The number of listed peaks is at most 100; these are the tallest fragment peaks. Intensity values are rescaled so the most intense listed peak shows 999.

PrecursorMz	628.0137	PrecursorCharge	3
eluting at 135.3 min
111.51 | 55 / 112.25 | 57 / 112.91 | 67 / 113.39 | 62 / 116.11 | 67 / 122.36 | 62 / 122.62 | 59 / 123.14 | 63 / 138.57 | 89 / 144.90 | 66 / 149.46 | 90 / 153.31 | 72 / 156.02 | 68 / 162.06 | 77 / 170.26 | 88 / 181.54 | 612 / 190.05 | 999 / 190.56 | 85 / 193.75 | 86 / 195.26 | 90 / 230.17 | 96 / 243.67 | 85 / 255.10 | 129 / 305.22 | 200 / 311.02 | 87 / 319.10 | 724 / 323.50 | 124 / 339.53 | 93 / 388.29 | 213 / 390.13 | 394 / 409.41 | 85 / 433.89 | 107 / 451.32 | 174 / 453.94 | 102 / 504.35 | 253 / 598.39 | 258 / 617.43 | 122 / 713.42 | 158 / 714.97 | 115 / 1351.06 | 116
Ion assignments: {"451.32": "y1", "598.39": "y2", "713.42": "y3", "190.05": "b1", "319.10": "b2", "390.13": "b3", "255.10": "b2-CH4SO", "162.06": "a1", "504.35": "int. AK[TMTpro]", "617.43": "int. IAK[TMTpro]", "305.22": "intact tag"}
Assignment: [Acetyl]-M[Oxidation]EAIAK[TMTpro]YDFK[TMTpro], probability 0.99
PTMs: acetylation on the N-terminus, oxidation on M1, a TMTpro tag on K6 and a TMTpro tag on K10
Precursor mass error: -0.6 ppm
Matched intensity: 53%
Cleavages seen: 6 of 9
Measured neutral mass: 1881.019 Da

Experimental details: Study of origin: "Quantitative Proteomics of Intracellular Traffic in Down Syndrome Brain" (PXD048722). The sample was sourced from Mus musculus. Cortex synaptic (Triton-insoluble) fraction; urea/thiourea extraction, barocycler trypsin digestion, TMTpro 16plex labelling, high-pH reversed-phase fractionation with concatenation; nanoLC C18 on Orbitrap Eclipse with FAIMS (CV -45/-60/-75), HCD MS2. Protein digestion was performed with trypsin.